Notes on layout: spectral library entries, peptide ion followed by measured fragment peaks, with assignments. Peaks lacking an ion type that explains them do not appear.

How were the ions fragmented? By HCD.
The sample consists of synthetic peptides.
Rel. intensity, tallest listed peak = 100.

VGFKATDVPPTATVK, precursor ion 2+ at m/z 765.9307
<pre>
120.081	30 = imm F;
129.102	100 = a2;
130.087	13 = y1-NH3;
147.113	15 = y1;
157.097	4 = b2;
173.128	3 = int TV-CO;
181.097	3 = int PT-H2O;
195.113	3 = int PP;
199.107	4 = int PT;
201.123	3 = int TV;
217.082	2 = int TD;
246.181	5 = y2;
276.173	9 = a3;
278.149	7 = int PPT-H2O;
288.119	3 = int ATD;
296.159	6 = int PPT;
333.191	3 = int GFK;
347.228	4 = y3;
367.198	9 = int PPTA;
371.192	3 = int PTAT;
387.189	3 = int ATDV;
404.229	3 = int GFKA;
418.265	4 = y4;
468.247	11 = int PPTAT;
485.286	7 = b5-H2O;
503.296	7 = b5;
567.312	6 = int PPTATV;
616.370	8 = y6;
695.413	7 = y7-H2O;
701.370	3 = b7-H2O;
713.421	46 = y7;
719.371	5 = b7;
812.495	5 = y8;
818.442	10 = b8;
1028.568	3 = y10;
1099.593	4 = y11
</pre>
Match probability: 0.99

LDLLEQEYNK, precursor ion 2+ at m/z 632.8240
<pre>
102.055	4 = imm E;
129.102	45 = y1-H2O;
130.086	10 = y1-NH3;
136.076	34 = imm Y;
147.113	20 = y1;
199.180	27 = int LL-CO;
201.123	61 = a2;
215.139	6 = int LE-CO;
227.175	15 = int LL;
229.118	100 = b2;
240.097	38 = int EQ-H2O;
243.132	15 = int LE;
244.130	18 = y2-NH3;
258.108	26 = int EQ;
261.155	51 = y2;
278.114	9 = int YN;
293.113	5 = int EY;
314.208	6 = a3;
324.192	5 = b3-H2O;
342.202	41 = b3;
356.218	4 = int LLE;
369.139	27 = int EQE-H2O;
371.194	10 = int LEQ;
387.150	18 = int EQE;
407.194	7 = y3-NH3;
421.174	9 = int QEY;
424.219	48 = y3;
471.245	9 = int DLLE;
500.235	13 = int LEQE;
535.251	14 = y4-H2O;
553.259	24 = y4;
663.306	12 = y5-H2O;
664.295	22 = y5-NH3;
681.317	24 = y5;
792.352	18 = y6-H2O;
793.341	9 = y6-NH3;
810.362	51 = y6;
923.447	33 = y7;
1036.528	11 = y8;
1151.562	10 = y9
</pre>
Match probability: 0.99

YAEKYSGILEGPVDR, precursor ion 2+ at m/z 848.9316
<pre>
112.087	4 = imm R-NH3;
127.087	5 = int GP-CO;
136.076	64 = imm Y;
155.082	8 = int GP;
158.093	7 = y1-NH3;
169.134	9 = int PV-CO;
171.113	4 = int GI;
173.092	4 = int AE-CO;
175.119	83 = y1;
197.129	5 = int PV;
201.087	9 = int AE;
207.113	72 = a2;
235.108	60 = b2;
240.134	86 = int EK-H2O;
243.134	6 = int LE;
254.150	6 = int GPV;
258.145	23 = int EK;
273.120	12 = y2-NH3;
290.116	7 = int YSG-H2O;
290.144	7 = y2;
292.165	5 = int KY;
300.156	4 = int LEG;
308.124	6 = int YSG;
312.155	7 = int PVD;
329.183	7 = int AEK;
364.151	12 = b3;
369.177	10 = int GPVD;
371.232	4 = int SGIL;
393.215	9 = y7(2+);
403.198	6 = int EKY-H2O;
421.209	13 = int EKY;
469.241	15 = y4-NH3;
474.233	6 = b4-H2O;
486.268	13 = y4;
492.246	6 = b4;
526.262	26 = y5-NH3;
543.289	100 = y5;
627.317	4 = a5;
637.298	14 = b5-H2O;
654.323	6 = y6-H2O;
655.308	17 = b5;
672.333	18 = y6;
785.418	33 = y7;
898.503	10 = y8;
955.522	36 = y9;
1024.545	6 = y10-H2O;
1042.554	87 = y10;
1187.602	6 = y11-H2O;
1205.616	70 = y11;
1333.717	11 = y12;
1462.744	4 = y13
</pre>
Match probability: 0.99

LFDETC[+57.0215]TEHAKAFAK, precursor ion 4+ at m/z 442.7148
<pre>
110.072	19 = imm H;
120.081	100 = imm F;
129.103	99 = y1-H2O;
130.086	28 = y1-NH3;
133.043	11 = imm C(cam);
147.113	41 = y1;
201.123	8 = y2-NH3;
218.151	11 = y2;
233.165	26 = a2;
261.158	6 = b2;
365.221	6 = y3;
386.728	12 = y7(2+);
436.256	11 = y4;
501.774	12 = y9(2+);
581.791	14 = y10(2+);
632.306	12 = y11(2+);
635.395	9 = y6;
754.346	6 = y13(2+);
772.446	10 = y7
</pre>
Match probability: 0.99